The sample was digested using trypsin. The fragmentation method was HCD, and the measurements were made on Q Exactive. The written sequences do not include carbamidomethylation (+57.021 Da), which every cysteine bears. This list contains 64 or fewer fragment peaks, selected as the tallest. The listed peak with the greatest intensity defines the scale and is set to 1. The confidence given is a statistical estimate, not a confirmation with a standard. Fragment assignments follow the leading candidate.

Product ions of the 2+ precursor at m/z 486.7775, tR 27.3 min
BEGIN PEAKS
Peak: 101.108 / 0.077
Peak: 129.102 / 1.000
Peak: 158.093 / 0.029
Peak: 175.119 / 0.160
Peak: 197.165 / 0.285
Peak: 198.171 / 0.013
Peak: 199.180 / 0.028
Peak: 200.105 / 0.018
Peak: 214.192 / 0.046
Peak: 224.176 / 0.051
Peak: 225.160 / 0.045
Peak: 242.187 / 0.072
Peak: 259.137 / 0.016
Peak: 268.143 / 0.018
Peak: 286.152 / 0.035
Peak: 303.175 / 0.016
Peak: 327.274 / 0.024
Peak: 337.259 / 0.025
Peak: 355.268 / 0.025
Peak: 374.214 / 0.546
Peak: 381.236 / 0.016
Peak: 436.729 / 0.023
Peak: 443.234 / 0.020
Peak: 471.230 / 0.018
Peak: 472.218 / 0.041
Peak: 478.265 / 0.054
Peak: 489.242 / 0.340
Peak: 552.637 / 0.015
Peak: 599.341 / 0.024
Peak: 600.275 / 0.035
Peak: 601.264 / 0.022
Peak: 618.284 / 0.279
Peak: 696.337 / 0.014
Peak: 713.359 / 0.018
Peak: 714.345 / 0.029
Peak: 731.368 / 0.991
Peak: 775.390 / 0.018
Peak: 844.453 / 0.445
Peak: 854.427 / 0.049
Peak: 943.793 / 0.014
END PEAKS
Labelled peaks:
mz,ion
101.11,a1
158.09,y1-NH3
175.12,y1
200.11,AQ internal
214.19,a2
224.18,b2-H2O
225.16,b2-NH3
242.19,b2
286.15,y2-NH3
303.18,y2
327.27,a3
337.26,b3-H2O
355.27,b3
374.21,y3
471.23,y4-H2O
472.22,y4-NH3
478.27,precursor-NH3^2
489.24,y4
599.34,b5
600.28,y5-H2O
601.26,y5-NH3
618.28,y5
713.36,y6-H2O
714.35,y6-NH3
731.37,y6
844.45,y7
Putative IDs:
- KILEN(deam)AQR	99%
Mods: deamidation on N5
Elemental formula: C41H73N13O14
Calculated monoisotopic mass: 971.5400 Da
Precursor mass error: +0.5 ppm
Protein match: Signal transducer and activator of transcription 1-alpha/beta (STAT1, P42224)
Protein positions: 114-121
Stretches of unproven order: none